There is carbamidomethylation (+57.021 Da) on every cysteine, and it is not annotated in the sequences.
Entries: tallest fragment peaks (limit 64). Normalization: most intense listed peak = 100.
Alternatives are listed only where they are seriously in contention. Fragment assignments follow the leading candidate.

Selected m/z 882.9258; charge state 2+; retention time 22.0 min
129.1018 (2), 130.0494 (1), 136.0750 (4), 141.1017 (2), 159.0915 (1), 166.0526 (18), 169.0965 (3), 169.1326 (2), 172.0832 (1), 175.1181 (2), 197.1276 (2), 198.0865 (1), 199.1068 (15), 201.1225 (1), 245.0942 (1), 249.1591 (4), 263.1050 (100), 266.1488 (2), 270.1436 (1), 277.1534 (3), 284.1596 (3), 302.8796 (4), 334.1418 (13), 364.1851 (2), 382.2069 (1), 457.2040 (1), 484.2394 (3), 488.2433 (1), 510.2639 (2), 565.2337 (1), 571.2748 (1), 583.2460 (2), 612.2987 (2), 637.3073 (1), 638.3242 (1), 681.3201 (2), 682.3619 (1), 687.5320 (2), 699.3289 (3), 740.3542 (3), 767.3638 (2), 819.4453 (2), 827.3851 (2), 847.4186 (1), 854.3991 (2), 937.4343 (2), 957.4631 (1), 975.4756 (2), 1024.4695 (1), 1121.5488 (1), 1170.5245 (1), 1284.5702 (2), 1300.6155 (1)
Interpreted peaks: y1 at 166.05; y2 at 263.11; y3 at 334.14; b2 at 277.15; b3 at 364.19; b8 at 847.42; b10 at 975.48; y2-CH4SO at 199.11; y2-H2O at 245.09; y3-CH4SO at 270.14; b10-H2O at 957.46; b14-H2O at 1300.62; a2 at 249.16; internal-AP-CO at 141.10; internal-AP at 169.10; internal-PV-CO at 169.13; internal-PV at 197.13; internal-LS at 201.12; internal-SPV-H2O at 266.15; internal-SPV at 284.16; internal-PVSAE at 484.24; Y immonium at 136.08
Candidates, best first:
#1 YLSPVSAEGAQGGTIAPM[+15.9949]	90%
Modifications: oxidation on M18; Molecular formula: C76H121N19O27S; Monoisotopic mass: 1763.8400 Da; Error: -1.7 ppm; Matched intensity: 79%; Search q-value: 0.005; Protein match: Methylcrotonoyl-CoA carboxylase subunit alpha, mitochondrial (Mccc1, Q99MR8); Protein positions: 632-649; Taxon: Mus musculus; Peptide ends: one end was not made by the enzyme; Order taken from the database: Y1-L2, P4-E8, G9-A10, Q11-I15

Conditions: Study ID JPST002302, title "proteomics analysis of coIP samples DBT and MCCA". This sample is of Mus musculus origin. Sample conditions: genotype: wild type; treatment: anti-MCCA antibody pull-down. Digested with trypsin. Measured on Q Exactive (HCD).